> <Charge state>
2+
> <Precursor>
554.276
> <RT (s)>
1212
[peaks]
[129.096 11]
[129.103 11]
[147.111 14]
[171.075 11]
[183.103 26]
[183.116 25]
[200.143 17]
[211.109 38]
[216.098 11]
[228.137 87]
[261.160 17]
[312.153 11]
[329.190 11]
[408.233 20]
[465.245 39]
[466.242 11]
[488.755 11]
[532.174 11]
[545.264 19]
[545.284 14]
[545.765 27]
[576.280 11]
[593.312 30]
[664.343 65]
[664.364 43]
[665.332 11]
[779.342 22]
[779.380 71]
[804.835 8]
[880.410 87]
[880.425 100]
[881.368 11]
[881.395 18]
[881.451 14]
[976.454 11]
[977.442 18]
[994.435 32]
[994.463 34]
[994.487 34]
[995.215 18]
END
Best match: LNTDAQGFNK
How sure: very high, 99%
PTMs: none
Explained intensity: 61%
Backbone bonds with an ion: 9 of 9
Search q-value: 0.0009
Observed mass: 1106.537 Da
What each peak is: 129.103 y1-H2O, 147.111 y1, 200.143 a2, 211.109 b2-NH3, 216.098 NT internal, 228.137 b2, 261.160 y2, 312.153 b3-NH3, 329.190 b3, 408.233 y3, 465.245 y4, 466.242 y4 13C, 545.264 p-H2O++, 545.765 p-NH3++, 576.280 y5-NH3, 593.312 y5, 664.343 y6, 779.380 y7, 880.410 y8, 976.454 y9-H2O, 977.442 y9-NH3, 994.463 y9

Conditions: Species of origin: Vitis vinifera. The study optimises a vacuum-infiltration-centrifugation method to extract apoplastic fluid from grapevine leaves for simultaneous proteome and metabolome profiling. Two cultivars, Trincadeira and Regent, were sampled from clonal plants. Proteins were fractionated by 1D gel and digested in-gel. Recorded for this sample: material: leaf apoplastic fluid; extract: apoplastic proteins, methanol/ammonium acetate precipitated, in-gel trypsin digest. Enzyme used for proteolysis: trypsin. Spectrometer: TripleTOF 6600.